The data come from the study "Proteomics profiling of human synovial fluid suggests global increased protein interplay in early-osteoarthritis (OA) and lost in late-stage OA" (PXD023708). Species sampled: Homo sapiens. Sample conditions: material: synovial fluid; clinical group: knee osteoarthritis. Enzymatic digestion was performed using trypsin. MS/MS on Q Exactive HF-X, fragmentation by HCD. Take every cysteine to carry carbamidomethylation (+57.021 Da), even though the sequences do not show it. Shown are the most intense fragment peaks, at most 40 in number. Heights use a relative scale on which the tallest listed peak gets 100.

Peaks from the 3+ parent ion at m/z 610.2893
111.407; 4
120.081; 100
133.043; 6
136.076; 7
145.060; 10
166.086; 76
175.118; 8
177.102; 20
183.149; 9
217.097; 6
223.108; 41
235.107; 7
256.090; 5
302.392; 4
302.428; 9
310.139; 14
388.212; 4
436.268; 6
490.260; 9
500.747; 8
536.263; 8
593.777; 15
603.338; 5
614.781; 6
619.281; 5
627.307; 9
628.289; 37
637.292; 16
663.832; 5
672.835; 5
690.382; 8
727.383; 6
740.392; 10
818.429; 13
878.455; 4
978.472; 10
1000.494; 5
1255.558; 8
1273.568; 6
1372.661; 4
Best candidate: KGHIYQGSEADSVFSGF
Est. probability: 0.99
PTMs: none; Elemental formula: C82H117N21O27; Intensity explained: 71%; Protein's organism: Homo sapiens; Observed mass: 1827.846 Da; Residues the ladder does not order: K1-I4, Y5-Q6, G7-E9
Assignments:
111.407; 4 [?]
120.081; 100 [imm(F)]
133.043; 6 [?]
136.076; 7 [imm(Y)]
145.060; 10 [int(GS)]
166.086; 76 [y1]
175.118; 8 [?]
177.102; 20 [?]
183.149; 9 [?]
217.097; 6 [int(FS-H2O)]
223.108; 41 [y2]
235.107; 7 [int(FS)]
256.090; 5 [?]
302.392; 4 [?]
302.428; 9 [?]
310.139; 14 [y3]
388.212; 4 [?]
436.268; 6 [b4]
490.260; 9 [?]
500.747; 8 [b9^2+]
536.263; 8 [b10^2+]
593.777; 15 [b11^2+]
603.338; 5 [?]
614.781; 6 [?]
619.281; 5 [?]
627.307; 9 [?]
628.289; 37 [b12-H2O^2+]
637.292; 16 [b12^2+]
663.832; 5 [?]
672.835; 5 [?]
690.382; 8 [?]
727.383; 6 [b6]
740.392; 10 [?]
818.429; 13 [?]
878.455; 4 [?]
978.472; 10 [?]
1000.494; 5 [b9]
1255.558; 8 [b12-H2O]
1273.568; 6 [b12]
1372.661; 4 [b13]